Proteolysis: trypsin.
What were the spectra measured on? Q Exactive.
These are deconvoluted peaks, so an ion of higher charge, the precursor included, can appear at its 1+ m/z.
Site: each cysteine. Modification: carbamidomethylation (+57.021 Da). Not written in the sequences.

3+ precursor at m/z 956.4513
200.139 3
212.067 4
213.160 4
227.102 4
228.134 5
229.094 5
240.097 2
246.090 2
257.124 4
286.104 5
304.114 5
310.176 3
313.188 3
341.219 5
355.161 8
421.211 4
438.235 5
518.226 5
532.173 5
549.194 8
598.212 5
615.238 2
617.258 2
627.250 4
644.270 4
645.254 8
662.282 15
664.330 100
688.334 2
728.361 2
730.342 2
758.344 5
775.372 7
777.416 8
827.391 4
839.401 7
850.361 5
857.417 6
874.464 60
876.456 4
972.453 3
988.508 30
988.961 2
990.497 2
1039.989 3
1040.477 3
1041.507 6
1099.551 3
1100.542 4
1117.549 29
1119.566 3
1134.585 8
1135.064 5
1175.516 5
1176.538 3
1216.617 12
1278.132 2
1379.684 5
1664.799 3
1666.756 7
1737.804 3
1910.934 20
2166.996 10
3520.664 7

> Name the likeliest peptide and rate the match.
SSEMNILVQQADGDYVENPLPEQYK
Confidence in the match: very high, 99%

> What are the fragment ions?
310.176	y2
438.235	y3
664.330	y5
777.416	y6
874.464	y7
988.508	y8
1117.549	y9
1216.617	y10
1379.684	y11
1666.756	y14
1737.804	y15
304.114	b3
549.194	b5
662.282	b6
775.372	b7
421.211	y3-NH3
1099.551	y9-H2O
286.104	b3-H2O
532.173	b5-NH3
644.270	b6-H2O
645.254	b6-NH3
758.344	b7-NH3
857.417	b8-NH3
200.139	int. NI-CO
213.160	int. LV
227.102	int. PE
228.134	int. NI
246.090	int. MN
257.124	int. QQ
341.219	int. NIL
355.161	int. PEQ
518.226	int. PEQY
728.361	int. PLPEQY

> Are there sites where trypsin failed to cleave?
Missed sites: 0.